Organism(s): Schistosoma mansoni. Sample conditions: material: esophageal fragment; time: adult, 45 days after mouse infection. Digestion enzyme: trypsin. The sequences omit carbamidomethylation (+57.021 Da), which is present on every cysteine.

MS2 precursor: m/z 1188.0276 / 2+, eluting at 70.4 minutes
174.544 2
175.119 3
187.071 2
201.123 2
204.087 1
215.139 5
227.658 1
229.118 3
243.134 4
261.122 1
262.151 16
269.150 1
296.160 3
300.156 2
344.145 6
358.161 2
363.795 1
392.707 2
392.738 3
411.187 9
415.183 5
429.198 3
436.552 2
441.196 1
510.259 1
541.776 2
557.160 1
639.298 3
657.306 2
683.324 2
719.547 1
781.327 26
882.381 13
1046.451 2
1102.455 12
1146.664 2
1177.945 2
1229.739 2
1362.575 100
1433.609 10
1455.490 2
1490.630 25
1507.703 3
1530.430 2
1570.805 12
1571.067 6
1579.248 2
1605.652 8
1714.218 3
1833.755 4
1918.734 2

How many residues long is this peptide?
Peptide length = 21 residues.

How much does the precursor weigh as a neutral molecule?
The neutral mass is 2374.041 Da, from (m/z − 1.00728) × 2.

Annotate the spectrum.
175.119 y1 | 262.151 y2 | 781.327 y6 | 882.381 y7 | 1102.455 y9 | 1362.575 y11 | 1433.609 y12 | 1490.630 y13 | 1605.652 y14 | 1833.755 y16 | 243.134 b2 | 429.198 b4 | 657.306 b6 | 296.160 b3-H2O | 411.187 b4-H2O | 639.298 b6-H2O | 215.139 a2 | 187.071 internal AD | 201.123 internal DL-CO | 229.118 internal DL | 261.122 internal PY | 300.156 internal LAD | 344.145 internal DLD | 415.183 internal ADLD

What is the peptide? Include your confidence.
#1 ELADLDLDGAPYGYTPFCDSR (firm, 99%)

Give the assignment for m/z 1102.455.
What appears at m/z 1102.455 is y9, namely the last 9 residues (GYTPFCDSR), charge 1+.

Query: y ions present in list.
y1, y2, y6, y7, y9, y11, y12, y13, y14 and y16.